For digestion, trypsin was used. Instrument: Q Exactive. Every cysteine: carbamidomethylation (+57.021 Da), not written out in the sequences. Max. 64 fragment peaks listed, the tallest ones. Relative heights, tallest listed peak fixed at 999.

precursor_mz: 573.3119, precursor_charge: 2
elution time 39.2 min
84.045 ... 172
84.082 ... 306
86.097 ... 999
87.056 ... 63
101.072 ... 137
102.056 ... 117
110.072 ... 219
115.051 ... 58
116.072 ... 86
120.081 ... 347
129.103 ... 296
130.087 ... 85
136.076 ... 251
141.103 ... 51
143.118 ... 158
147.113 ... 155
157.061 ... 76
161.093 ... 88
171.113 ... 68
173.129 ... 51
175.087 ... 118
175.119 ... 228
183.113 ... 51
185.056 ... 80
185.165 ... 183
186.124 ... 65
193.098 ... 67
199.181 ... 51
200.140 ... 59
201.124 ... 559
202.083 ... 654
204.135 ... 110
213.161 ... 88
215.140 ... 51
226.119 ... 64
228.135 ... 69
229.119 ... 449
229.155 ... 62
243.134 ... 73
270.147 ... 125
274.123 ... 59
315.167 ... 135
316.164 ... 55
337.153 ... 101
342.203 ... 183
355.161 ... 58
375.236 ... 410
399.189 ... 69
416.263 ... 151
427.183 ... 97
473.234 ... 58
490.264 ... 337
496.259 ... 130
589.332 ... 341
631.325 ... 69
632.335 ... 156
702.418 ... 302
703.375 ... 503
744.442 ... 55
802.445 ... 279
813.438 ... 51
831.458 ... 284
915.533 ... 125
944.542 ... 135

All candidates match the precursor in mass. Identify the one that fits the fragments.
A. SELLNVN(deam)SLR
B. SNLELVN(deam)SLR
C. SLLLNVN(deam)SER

The peptide is SNLELVN(deam)SLR (B). Matched b and y ions stand at 5 for A, 9 for B and 2 for C.

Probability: 0.99
Matched peaks: Imm-L/I at 86.10; b2 at 202.08; y3 at 375.24; y5 at 589.33; y4 at 490.26; y6 at 702.42; y7 at 831.46; y1 at 175.12; int(ELV) at 342.20; Imm-E-H2O at 84.05; b3 at 315.17; y8 at 944.54; Imm-E at 102.06; b4-NH3 at 427.18; b2-NH3 at 185.06; Imm-N at 87.06; y4-NH3 at 473.23